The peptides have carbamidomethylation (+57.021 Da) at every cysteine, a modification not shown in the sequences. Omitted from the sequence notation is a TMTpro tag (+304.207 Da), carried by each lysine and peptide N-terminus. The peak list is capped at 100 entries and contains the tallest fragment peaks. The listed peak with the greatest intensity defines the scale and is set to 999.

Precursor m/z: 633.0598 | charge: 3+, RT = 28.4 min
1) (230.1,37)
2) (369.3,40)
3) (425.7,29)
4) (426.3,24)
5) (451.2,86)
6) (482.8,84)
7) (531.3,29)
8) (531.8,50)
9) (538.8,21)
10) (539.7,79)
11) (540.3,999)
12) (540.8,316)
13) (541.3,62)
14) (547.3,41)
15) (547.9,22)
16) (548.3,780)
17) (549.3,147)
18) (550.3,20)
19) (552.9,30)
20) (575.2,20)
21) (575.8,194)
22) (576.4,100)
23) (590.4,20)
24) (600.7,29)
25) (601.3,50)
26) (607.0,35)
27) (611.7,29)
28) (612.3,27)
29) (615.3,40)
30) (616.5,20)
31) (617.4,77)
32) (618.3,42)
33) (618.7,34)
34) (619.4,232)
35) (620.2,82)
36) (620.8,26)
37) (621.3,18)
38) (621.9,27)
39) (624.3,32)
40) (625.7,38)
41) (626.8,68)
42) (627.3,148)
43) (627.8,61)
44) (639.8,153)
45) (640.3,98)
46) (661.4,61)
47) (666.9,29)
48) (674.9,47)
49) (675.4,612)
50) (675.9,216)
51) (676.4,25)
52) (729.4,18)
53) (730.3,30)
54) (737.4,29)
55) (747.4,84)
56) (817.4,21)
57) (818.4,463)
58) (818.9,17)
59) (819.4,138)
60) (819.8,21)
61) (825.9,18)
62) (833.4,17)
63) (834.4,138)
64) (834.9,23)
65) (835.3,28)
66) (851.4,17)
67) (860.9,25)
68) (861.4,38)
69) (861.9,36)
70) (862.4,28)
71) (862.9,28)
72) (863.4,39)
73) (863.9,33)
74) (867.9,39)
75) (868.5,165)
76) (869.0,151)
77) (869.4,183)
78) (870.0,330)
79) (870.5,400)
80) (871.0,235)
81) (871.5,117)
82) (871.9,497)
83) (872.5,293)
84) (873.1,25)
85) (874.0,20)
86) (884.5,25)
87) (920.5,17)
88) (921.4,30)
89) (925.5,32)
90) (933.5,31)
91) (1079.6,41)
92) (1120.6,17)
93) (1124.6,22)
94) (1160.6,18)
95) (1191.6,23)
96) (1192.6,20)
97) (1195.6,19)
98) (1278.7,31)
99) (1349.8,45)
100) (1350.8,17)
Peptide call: KLNDAQAPK
Confidence: 0.99
Mods: only the fixed ones | Elemental formula: C66[13C]21H148N16[15N]6O23 | Theoretical neutral mass: 1896.1614 Da | Precursor error: -2.0 ppm | Bond coverage: 7 of 8 | Protein: Immunoglobulin G-binding protein A (spa, P38507) | Protein's organism: Staphylococcus aureus
Peak identities: 451.2: y1; 548.3: y2; 619.4: y3; 747.4: y4; 818.4: y5; 933.5: y6; 1160.6: y8; 737.4: b1; 482.8: b3++; 1079.6: b4; 540.3: b4++; 575.8: b5++; 1278.7: b6; 639.8: b6++; 1349.8: b7; 675.4: b7++; 627.3: precursor-H2O+++; 549.3: y2 M+1; 620.2: y3 M+1; 1350.8: b7 M+1

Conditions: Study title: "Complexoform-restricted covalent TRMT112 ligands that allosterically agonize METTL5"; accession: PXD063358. Taxonomy: Homo sapiens. Digestion of the proteins employed trypsin. Fragmentation | CID. Fragments were measured at unit resolution, so match them within 0.5 m/z.